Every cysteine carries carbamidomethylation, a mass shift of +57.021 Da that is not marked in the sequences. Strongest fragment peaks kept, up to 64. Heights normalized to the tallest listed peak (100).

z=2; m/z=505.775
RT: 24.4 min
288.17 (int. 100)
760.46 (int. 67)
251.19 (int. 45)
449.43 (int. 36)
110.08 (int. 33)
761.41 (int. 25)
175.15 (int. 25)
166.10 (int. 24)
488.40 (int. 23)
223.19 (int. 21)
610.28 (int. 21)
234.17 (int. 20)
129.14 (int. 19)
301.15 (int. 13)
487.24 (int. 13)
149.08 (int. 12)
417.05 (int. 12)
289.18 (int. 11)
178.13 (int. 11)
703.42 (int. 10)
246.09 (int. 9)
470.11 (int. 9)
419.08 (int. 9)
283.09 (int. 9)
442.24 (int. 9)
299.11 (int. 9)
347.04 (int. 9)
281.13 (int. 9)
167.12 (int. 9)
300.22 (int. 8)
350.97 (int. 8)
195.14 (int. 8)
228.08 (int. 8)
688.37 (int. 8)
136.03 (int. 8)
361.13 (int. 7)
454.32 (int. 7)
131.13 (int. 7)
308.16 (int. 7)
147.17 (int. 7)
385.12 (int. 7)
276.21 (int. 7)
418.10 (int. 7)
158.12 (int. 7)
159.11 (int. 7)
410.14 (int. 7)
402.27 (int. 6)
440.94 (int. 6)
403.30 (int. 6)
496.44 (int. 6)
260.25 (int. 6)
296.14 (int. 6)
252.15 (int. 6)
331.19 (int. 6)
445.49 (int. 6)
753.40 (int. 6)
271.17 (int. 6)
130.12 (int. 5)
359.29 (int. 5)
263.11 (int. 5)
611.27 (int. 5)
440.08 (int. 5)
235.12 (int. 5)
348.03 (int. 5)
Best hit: LHGNSVDIR
Est. probability: 0.99
PTMs: none; Explained intensity: 46%; Backbone bonds with an ion: 6 of 8; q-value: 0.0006; Neutral mass: 1009.535 Da; Order not shown by the fragments: N4-V6
Labelled peaks: [(288.17, "y2"), (760.46, "y7"), (251.19, "b2"), (449.43, "y8++"), (110.08, "immonium H"), (761.41, "y7 iso1"), (175.15, "y1"), (223.19, "a2"), (703.42, "y6"), (308.16, "b3"), (158.12, "y1-NH3"), (403.30, "y3"), (271.17, "y2-NH3")]

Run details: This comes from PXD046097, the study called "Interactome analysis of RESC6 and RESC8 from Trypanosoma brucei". Sample from Trypanosoma brucei. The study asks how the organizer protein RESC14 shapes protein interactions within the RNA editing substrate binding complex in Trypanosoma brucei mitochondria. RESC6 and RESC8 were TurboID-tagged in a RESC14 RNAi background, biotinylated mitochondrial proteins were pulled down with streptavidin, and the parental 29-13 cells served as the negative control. Recorded for this sample: strain: procyclic form 29-13; material: mitochondrial extract; extract: streptavidin pulldown of biotinylated proteins; genotype: RESC8-TurboID, RESC14 RNAi. The proteins had been digested by trypsin. Data were collected with HCD fragmentation on Orbitrap Fusion Lumos. Fragment tolerance: 0.5 m/z.